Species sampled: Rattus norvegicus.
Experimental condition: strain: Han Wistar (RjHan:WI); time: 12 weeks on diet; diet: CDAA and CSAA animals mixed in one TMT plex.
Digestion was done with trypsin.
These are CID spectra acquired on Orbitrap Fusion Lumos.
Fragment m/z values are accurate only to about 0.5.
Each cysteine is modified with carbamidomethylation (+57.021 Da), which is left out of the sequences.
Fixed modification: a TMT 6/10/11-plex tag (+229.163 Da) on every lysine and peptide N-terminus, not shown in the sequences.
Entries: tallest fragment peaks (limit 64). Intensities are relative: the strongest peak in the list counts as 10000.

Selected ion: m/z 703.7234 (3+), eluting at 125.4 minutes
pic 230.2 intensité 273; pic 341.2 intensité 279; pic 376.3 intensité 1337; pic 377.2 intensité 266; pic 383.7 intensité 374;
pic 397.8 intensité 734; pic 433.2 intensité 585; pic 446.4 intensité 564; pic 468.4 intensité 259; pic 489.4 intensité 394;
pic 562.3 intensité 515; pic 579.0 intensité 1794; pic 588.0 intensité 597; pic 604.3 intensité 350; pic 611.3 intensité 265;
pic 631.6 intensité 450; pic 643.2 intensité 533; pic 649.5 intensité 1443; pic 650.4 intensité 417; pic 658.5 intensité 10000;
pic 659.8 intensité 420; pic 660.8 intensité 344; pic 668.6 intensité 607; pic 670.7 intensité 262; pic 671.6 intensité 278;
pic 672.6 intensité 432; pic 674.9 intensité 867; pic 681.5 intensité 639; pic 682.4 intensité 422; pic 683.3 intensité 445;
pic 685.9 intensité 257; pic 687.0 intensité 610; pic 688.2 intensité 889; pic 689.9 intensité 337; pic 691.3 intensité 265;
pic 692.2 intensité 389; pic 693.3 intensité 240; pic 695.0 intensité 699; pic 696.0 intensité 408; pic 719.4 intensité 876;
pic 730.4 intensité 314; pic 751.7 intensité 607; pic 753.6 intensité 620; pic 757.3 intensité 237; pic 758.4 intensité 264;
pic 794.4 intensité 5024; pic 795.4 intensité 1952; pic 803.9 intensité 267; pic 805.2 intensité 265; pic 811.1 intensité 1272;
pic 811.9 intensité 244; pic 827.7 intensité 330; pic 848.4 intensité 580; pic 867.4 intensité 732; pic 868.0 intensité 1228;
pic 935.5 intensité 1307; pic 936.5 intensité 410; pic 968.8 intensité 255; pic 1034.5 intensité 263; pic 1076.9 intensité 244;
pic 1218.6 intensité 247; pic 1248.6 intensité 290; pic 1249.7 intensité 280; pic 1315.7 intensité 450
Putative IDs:
- HLSNIPPSVSEDDLK, 0.99
Modifications: only the fixed ones
Explained intensity: 63%
Bonds covered: 10 of 14
Termini: one end was not made by the enzyme
Order not fixed by the main ion series: H1-N4, P7-S8
Peak assignments:
- y1+, 376.3
- y2+, 489.4
- y3+, 604.3
- y4+, 719.4
- y5+, 848.4
- y6+, 935.5
- y7+, 1034.5
- y9+, 1218.6
- y10+, 1315.7
- y10++, 658.5
- b4+, 681.5
- b4++, 341.2
- b5+, 794.4
- b9++, 588.0
- b10++, 631.6
- b12++, 753.6
- b13++, 811.1
- y10-H2O++, 649.5
- b9-H2O++, 579.0
- y1+ iso1, 377.2
- b5+ iso1, 795.4
- y6+ iso1, 936.5